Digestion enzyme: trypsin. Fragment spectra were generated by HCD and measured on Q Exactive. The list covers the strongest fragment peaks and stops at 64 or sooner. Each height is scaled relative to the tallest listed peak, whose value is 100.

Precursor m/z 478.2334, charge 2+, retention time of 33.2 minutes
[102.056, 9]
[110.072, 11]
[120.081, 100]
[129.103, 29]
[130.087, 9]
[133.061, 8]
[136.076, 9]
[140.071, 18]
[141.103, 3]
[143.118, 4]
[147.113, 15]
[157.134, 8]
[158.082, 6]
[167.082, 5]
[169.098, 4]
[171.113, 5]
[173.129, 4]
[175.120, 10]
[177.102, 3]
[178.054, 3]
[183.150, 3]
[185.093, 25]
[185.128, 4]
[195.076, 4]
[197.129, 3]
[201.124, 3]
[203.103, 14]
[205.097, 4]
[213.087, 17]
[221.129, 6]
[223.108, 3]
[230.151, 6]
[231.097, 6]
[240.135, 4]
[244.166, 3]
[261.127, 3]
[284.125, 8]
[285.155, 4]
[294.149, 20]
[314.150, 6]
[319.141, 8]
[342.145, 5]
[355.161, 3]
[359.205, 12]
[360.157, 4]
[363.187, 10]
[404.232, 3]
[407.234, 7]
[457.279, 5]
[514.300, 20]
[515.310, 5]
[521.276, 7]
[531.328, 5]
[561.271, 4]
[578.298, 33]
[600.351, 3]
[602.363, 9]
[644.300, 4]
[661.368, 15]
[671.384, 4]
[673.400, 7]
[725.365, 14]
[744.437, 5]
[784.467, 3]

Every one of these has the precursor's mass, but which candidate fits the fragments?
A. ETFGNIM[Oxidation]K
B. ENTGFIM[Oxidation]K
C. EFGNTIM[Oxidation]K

Best fit: A
b and y ions matched: 8 for A, 3 for B and 3 for C.

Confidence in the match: very high, 99%
Explained peaks: 102.06: a1 | 120.08: imm. F | 129.10: y1-H2O | 130.09: y1-NH3 | 147.11: y1 | 177.10: int(FG-CO) | 203.10: a2 | 205.10: int(FG) | 213.09: b2-H2O | 230.15: y2-CH4SO | 231.10: b2 | 261.13: int(IM[Oxidation]) | 285.16: int(GNI) | 294.15: y2 | 319.14: int(FGN) | 360.16: b3-H2O | 363.19: y6++ | 407.23: y3 | 457.28: y4-CH4SO | 514.30: y5-CH4SO | 521.28: y4 | 561.27: y5-NH3 | 578.30: y5 | 644.30: b6-H2O | 661.37: y6-CH4SO | 725.37: y6